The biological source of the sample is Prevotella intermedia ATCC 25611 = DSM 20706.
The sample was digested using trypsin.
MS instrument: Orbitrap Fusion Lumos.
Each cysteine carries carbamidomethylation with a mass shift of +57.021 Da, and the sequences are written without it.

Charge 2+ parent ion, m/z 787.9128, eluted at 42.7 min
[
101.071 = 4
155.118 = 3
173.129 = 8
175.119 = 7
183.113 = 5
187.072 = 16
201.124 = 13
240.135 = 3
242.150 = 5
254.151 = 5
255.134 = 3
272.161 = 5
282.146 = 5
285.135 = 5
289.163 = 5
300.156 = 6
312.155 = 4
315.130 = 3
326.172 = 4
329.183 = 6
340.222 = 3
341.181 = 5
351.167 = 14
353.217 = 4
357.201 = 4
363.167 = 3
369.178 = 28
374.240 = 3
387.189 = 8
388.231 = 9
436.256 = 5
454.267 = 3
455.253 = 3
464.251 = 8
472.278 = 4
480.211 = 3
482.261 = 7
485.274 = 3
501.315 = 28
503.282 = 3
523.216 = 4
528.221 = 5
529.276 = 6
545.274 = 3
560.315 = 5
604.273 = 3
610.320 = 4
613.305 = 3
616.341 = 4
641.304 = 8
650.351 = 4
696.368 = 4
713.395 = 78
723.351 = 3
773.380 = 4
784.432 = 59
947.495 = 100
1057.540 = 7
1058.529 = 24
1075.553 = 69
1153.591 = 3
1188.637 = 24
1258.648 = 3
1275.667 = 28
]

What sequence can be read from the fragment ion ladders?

The precursor ion at m/z 787.9128 carries charge 2+, so its neutral mass is 1573.811 Da.

The y series is read from the C-terminus and starts from water plus a proton (19.018):
y1 175.119: +156.101 = R
y2 289.163: +114.044 = N
y3 388.231: +99.068 = V
y4 501.315: +113.084 = L/I
y5 616.341: +115.026 = D
y6 713.395: +97.054 = P
y7 784.432: +71.037 = A
y8 947.495: +163.063 = Y
y9 1075.553: +128.058 = Q
y10 1188.637: +113.084 = L/I
y11 1275.667: +87.030 = S
Last y -> MH+ (whole peptide): 299.15 = tentatively L/I + W, order unknown

b series, N-terminal residue first, counted from a proton (1.007):
b ion 187.072: +186.065 = tentatively W, or A + D, or E + G, order unknown
b ion 300.156: +113.084 = L/I
b ion 387.189: +87.033 = S

Partial sequence: <gap 186.065>LSLQYAPDLVNR. I and L are not distinguished.

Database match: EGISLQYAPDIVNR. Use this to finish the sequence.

EG weighs 186.064, for the gap of 186.065.
The peptide's calculated mass is 1573.810 Da.

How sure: 99%
Fragment ions:
- 101.07: immonium Q
- 173.13: IS-CO internal
- 175.12: y1
- 183.11: IS-H2O internal
- 187.07: b2
- 201.12: IS internal
- 242.15: LQ internal
- 272.16: a3
- 282.15: b3-H2O
- 289.16: y2
- 300.16: b3
- 326.17: PDI internal
- 329.18: SLQ internal
- 363.17: QYA internal
- 369.18: b4-H2O
- 387.19: b4
- 388.23: y3
- 482.26: b5-H2O
- 501.32: y4
- 529.28: y9-H2O 2+
- 610.32: b6-H2O
- 616.34: y5
- 696.37: y6-NH3
- 713.40: y6
- 773.38: b7-H2O
- 784.43: y7
- 947.50: y8
- 1057.54: y9-H2O
- 1058.53: y9-NH3
- 1075.55: y9
- 1188.64: y10
- 1258.65: y11-NH3
- 1275.67: y11